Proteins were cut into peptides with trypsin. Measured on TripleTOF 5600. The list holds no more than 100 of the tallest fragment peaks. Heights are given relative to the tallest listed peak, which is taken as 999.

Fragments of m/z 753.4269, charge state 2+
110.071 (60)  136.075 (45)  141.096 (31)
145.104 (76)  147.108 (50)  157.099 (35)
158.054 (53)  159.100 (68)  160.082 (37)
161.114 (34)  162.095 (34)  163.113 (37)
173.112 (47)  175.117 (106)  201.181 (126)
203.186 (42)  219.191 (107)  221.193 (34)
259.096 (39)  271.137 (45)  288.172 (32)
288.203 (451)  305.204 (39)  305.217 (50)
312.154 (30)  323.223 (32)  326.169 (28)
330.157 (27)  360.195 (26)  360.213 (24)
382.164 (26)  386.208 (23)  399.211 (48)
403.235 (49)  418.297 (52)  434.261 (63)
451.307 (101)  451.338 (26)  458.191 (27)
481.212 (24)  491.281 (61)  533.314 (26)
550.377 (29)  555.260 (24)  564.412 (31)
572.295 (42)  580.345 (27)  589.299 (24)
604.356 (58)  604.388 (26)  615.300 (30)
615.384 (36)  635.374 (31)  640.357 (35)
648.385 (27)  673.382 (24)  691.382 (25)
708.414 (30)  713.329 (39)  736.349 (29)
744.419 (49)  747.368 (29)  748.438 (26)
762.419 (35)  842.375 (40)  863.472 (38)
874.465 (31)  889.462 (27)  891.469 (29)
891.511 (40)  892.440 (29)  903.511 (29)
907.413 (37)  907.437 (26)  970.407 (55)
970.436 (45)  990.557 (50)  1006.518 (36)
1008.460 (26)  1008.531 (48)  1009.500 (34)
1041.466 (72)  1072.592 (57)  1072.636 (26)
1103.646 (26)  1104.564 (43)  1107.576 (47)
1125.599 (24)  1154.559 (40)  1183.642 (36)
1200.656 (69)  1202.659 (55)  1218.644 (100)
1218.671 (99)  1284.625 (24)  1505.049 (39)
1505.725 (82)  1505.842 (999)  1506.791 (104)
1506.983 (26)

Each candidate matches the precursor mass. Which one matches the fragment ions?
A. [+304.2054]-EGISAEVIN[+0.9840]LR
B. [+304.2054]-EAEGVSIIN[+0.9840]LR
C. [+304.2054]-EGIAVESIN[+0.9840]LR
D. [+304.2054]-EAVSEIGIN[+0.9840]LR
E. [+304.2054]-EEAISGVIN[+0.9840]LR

Choice A ([+304.2054]-EGISAEVIN[+0.9840]LR). Matched b and y ions per candidate: 15 for A, 8 for B, 11 for C, 10 for D and 10 for E.

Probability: 99%
Peak identities: 175.117 -> y1 | 288.203 -> y2 | 386.208 -> y3-NH3 | 403.235 -> y3 | 434.261 -> b1 | 491.281 -> b2 | 604.356 -> b3 | 615.384 -> y5 | 673.382 -> b4-H2O | 691.382 -> b4 | 744.419 -> y6 | 762.419 -> b5 | 863.472 -> a6 | 891.469 -> b6 | 990.557 -> b7 | 1072.592 -> y10 | 1103.646 -> b8 | 1200.656 -> b9-H2O | 1218.644 -> b9 | 1505.842 -> prec